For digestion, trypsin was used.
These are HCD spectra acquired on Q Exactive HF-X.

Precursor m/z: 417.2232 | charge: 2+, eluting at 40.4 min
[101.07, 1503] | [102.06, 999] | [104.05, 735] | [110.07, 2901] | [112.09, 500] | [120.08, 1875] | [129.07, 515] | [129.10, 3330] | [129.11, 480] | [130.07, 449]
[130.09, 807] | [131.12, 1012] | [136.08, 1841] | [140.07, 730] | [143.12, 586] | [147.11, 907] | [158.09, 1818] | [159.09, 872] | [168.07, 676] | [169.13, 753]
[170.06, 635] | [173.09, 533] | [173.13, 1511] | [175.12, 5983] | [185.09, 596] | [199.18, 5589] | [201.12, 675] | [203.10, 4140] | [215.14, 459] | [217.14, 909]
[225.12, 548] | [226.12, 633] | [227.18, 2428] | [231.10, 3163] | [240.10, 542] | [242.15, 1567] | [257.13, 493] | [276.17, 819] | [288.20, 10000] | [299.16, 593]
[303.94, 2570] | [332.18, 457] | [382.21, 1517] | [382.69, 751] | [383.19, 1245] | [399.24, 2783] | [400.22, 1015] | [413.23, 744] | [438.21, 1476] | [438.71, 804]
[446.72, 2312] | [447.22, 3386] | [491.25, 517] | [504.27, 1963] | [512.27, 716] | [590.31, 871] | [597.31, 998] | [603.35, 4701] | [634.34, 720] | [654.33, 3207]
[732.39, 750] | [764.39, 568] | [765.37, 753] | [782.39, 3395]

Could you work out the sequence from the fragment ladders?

Precursor (2+) at m/z 417.2232: neutral mass 832.432 Da.

Reading the y ions from the C-terminus, with water plus a proton (19.018) as the start:
y1 175.12: +156.10 = R
y2 288.20: +113.08 = L/I
y4 504.27: +216.07 = tentatively D + T, or E + S, order unknown
y5 603.35: +99.08 = V
y6 732.39: +129.04 = E
Taking the last y ion from MH+ leaves 101.05 = T

Sequence with mass gaps: TEV[216.07]LR. L stands for leucine or isoleucine, which have the same mass.

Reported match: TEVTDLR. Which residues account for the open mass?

216.07 Da is TD, whose residues add up to 216.075.
Its calculated mass is 832.429 Da, and the precursor gives 832.432.

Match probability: 99%
Peak assignments: 102.06 = immonium E; 112.09 = immonium R-NH3; 129.11 = immonium R; 158.09 = y(1)-NH3; 175.12 = y(1); 203.10 = a(2); 231.10 = b(2); 288.20 = y(2); 504.27 = y(4); 603.35 = y(5); 732.39 = y(6)
Apparently also in the isolation window: LLIQQGPSHTR, 3+, precursor 417.24. Ions: 227.18 = b(2); 276.17 = y(2); 413.23 = y(3); 597.31 = y(5); 654.33 = y(6); 782.39 = y(7)